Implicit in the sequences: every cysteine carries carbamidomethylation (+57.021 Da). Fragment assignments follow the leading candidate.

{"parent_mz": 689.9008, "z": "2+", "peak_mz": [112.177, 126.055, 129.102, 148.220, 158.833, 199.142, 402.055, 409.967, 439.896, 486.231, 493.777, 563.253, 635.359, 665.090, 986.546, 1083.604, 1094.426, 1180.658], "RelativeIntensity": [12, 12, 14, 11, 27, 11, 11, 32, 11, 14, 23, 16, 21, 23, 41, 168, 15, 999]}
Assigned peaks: 986.546 y9, 493.777 y9(2+), 1083.604 y10 +P, 1180.658 y11 +P, 199.142 b2 +VV, 129.102 y1-H2O
Putative peptide: VVPPPLVDKSAEK
Est. probability: 0.90
Molecular formula: C63H107N15O19; Theoretical neutral mass: 1377.7868 Da; Error: +0.2 ppm; Matched intensity: 86%; Protein: PDZ domain-containing protein 8 (PDZD8, Q8NEN9); Protein's organism: Homo sapiens; Stretches of unproven order: P5-K13

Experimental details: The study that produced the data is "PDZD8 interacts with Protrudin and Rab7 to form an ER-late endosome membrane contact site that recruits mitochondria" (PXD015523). Species: Homo sapiens. The digestion used trypsin. The peptides were measured on Q Exactive Plus. Where isotope peaks gave a fragment's charge, it was converted to its singly charged m/z.